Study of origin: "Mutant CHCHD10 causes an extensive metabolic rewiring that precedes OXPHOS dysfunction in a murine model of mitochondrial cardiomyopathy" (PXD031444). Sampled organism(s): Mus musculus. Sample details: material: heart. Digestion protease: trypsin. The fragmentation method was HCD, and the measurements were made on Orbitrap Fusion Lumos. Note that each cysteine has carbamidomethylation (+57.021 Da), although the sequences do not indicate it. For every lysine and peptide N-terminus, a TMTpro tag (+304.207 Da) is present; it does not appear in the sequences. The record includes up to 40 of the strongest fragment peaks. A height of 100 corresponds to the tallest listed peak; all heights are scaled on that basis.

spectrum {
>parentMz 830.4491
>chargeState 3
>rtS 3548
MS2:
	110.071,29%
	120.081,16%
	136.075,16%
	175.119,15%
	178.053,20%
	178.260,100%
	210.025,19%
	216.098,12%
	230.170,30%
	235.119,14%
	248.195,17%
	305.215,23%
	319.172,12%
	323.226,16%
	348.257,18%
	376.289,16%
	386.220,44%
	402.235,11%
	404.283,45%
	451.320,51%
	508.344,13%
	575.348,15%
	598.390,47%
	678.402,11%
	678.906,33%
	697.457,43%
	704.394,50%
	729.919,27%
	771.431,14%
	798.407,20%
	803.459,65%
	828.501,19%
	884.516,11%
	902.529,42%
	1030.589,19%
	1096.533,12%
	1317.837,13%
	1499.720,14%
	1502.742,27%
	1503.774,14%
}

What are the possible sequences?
{"VNGEVVQSSNTNQMVFK": 0.99}

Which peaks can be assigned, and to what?
b5 = 803.459, y1 = 451.320, b4 = 704.394, y2 = 598.390, b1 = 404.283, y3 = 697.457, b6 = 902.529, tag ion = 305.215, b7 = 1030.589, y4 = 828.501, a1 = 376.289, F immonium = 120.081, b3 = 575.348, int(QS) = 216.098, b6-H2O = 884.516

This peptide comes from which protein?
Oxaloacetate tautomerase Fahd2a, mitochondrial (Fahd2a, Q3TC72), residues 238 to 254.

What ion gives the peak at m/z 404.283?
The ion b1 accounts for m/z 404.283: the first residue (V), charge 1+.

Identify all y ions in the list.
y1, y2, y3 and y4.

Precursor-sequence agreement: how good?
The calculated m/z equals 830.4486; accordingly, the error equals +0.5 ppm.